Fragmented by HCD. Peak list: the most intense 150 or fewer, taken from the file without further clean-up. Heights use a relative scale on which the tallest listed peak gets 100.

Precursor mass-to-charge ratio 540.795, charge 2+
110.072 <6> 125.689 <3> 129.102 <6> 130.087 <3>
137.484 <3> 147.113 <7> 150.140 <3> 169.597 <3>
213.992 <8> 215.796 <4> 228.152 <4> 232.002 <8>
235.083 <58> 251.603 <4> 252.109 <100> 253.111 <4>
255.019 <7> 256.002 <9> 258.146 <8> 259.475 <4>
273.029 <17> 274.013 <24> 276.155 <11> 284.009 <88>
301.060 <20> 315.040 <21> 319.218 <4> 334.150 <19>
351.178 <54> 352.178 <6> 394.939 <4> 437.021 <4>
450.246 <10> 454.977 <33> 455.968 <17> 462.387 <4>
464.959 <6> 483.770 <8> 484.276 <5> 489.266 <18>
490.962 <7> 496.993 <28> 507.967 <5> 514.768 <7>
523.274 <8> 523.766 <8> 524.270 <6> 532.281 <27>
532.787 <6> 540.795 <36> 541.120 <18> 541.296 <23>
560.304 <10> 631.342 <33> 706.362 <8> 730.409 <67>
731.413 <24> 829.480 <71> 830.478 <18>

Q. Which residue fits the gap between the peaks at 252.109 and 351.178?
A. A difference of 99.069 is observed; it matches valine (V), residue mass 99.068.

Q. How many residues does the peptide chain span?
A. Residue count: 11.

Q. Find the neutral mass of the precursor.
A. Mass (neutral) 1079.575 Da, computed as (m/z − 1.00728) × 2.

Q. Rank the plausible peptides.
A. NHVVAAGGVEK (0.99)

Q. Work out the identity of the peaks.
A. 147.11 = y1 +K, 276.16 = y2 +E, 489.27 = y5 +GGV, 560.30 = y6 +A, 631.34 = y7 +A, 730.41 = y8 +V, 829.48 = y9 +V, 483.77 = y10 2+ +H, 252.11 = b2 +NH, 351.18 = b3 +V, 450.25 = b4 +V, 706.36 = b8, 129.10 = y1-H2O, 130.09 = y1-NH3, 258.15 = y2-H2O, 235.08 = b2-NH3, 334.15 = b3-NH3, 532.28 = parent-NH3 2+, 540.80 = parent 2+, 110.07 = immonium H, 253.11 = b2 isotope, 352.18 = b3 isotope, 484.28 = y10 2+ isotope, 532.79 = parent-NH3 2+ isotope, 541.30 = parent 2+ isotope, 731.41 = y8 isotope, 830.48 = y9 isotope

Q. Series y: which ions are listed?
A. y1, y2, y5, y6, y7, y8, y9 and y10.

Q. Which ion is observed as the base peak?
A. m/z 252.109 is labelled b2, which refers to the first 2 residues (NH), charge 1+.